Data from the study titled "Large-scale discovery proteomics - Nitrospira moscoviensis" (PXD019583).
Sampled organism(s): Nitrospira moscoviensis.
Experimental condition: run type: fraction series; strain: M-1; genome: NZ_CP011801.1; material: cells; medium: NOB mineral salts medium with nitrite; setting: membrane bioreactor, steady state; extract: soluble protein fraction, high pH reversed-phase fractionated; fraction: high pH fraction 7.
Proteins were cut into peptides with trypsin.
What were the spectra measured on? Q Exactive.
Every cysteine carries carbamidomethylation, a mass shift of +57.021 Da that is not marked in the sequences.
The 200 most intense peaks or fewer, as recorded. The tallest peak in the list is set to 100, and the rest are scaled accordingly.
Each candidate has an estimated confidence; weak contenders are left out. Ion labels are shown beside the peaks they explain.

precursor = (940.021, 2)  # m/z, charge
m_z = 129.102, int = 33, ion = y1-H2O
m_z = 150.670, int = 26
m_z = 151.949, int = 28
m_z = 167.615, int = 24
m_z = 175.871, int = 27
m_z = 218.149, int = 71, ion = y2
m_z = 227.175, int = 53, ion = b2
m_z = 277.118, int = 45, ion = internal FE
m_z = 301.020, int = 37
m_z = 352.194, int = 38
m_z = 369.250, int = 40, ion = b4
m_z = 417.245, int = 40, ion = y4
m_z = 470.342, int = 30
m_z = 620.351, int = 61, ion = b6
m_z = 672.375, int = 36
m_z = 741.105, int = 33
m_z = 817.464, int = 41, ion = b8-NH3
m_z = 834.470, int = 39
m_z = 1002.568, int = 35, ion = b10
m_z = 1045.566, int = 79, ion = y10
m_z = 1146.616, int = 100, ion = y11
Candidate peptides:
  LLAANHLTPAIFEAAQAK (very likely, 90%)
Modifications: none
Intensity explained: 65%
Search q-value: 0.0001
Measured neutral mass: 1878.027 Da